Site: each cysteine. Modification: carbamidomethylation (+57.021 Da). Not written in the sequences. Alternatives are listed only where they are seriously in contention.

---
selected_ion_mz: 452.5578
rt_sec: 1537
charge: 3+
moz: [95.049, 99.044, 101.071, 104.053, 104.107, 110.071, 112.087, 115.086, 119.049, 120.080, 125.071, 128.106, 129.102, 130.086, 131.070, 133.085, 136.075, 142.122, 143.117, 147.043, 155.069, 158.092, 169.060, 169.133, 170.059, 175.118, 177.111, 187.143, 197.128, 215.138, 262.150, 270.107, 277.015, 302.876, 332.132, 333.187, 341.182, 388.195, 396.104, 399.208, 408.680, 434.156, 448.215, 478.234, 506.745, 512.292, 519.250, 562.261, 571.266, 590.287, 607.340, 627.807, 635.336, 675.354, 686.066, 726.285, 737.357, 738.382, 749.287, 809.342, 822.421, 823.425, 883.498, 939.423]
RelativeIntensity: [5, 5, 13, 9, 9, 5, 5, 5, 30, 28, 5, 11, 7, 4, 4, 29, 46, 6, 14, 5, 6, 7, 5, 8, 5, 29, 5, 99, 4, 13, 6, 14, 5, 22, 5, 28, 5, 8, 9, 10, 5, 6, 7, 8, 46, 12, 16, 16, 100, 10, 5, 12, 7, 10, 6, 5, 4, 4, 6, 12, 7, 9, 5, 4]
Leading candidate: none found

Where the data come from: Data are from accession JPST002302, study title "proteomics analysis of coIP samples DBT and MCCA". The origin of the sample is Mus musculus. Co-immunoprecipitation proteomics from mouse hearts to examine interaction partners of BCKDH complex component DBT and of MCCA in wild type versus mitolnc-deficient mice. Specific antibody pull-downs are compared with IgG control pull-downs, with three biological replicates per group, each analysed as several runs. Sample conditions: genotype: wild type; treatment: anti-MCCA antibody pull-down. Cleaved with trypsin. Tandem mass spectra were obtained on Q Exactive by means of HCD fragmentation.